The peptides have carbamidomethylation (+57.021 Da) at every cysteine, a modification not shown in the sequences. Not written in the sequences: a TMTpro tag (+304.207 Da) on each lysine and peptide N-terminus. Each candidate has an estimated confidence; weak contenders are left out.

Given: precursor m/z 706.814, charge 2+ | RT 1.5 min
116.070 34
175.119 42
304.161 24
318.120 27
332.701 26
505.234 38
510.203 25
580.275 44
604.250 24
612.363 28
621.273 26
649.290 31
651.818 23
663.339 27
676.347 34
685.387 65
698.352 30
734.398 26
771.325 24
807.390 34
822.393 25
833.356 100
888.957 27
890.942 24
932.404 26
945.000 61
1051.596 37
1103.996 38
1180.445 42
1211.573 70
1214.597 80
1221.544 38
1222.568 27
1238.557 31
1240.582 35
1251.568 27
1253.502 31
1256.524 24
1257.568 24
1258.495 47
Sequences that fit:
1. CDPDTGQCR [fairly confident, 90%]
PTMs: only the fixed ones
Chemical formula: C48[13C]7H90N16[15N]2O21S2
Share of listed intensity explained: 20%
Bond coverage: 3 of 8
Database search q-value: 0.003
Neutral mass: 1411.613 Da
Order not shown by the fragments: C1-D2, P3-D4, T5-C8
Assignments: y1 (175.119) | y5 (621.273) | y7 (833.356) | b2 (580.275) | y2-NH3 (318.120) | y5-NH3 (604.250) | b6-H2O (932.404)

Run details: Taxonomy: Homo sapiens. Experimental condition: run type: fraction series; material: spinal cord tissue; extract: high-pH reversed-phase peptide fraction; fraction: 23. Digestion enzyme: trypsin. Recorded with HCD fragmentation (instrument: Orbitrap Astral).